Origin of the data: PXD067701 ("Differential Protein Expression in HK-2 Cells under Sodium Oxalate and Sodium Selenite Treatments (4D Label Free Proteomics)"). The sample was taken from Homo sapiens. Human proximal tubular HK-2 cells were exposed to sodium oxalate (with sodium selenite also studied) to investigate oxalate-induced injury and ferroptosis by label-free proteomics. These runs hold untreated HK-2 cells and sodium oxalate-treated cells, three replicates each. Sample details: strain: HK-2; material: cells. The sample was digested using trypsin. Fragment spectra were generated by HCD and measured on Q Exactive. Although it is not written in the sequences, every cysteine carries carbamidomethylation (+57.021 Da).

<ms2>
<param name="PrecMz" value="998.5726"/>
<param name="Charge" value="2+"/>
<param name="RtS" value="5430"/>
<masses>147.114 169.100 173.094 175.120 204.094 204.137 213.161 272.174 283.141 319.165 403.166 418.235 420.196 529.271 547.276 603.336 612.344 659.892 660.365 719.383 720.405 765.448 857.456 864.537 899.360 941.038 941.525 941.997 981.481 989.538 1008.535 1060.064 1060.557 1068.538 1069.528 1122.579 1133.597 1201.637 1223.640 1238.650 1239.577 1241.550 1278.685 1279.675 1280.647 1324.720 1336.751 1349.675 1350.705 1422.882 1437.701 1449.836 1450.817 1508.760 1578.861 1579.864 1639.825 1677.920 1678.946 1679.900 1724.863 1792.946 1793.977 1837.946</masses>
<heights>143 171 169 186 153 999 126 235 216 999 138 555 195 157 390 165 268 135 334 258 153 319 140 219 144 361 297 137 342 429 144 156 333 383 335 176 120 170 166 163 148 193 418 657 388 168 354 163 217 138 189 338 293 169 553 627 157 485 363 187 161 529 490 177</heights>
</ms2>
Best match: DRLPLAVVGSNTIIEVN[+0.9840]GK (prob. 0.65)
Neutral mass: 1995.131 Da
Interpreted peaks: 147.114 -> y1 | 204.137 -> y2 | 319.165 -> y3 | 418.235 -> y4 | 529.271 -> y5-H2O | 547.276 -> y5 | 603.336 -> b12-H2O²⁺ | 612.344 -> b12²⁺ | 660.365 -> y6 | 765.448 -> b7 | 857.456 -> y8-NH3 | 864.537 -> b8 | 941.038 -> y18²⁺ | 989.538 -> parent-H2O²⁺ | 1336.751 -> b13 | 1449.836 -> b14 | 1578.861 -> b15 | 1579.864 -> b15 M+1 | 1677.920 -> b16 | 1792.946 -> b17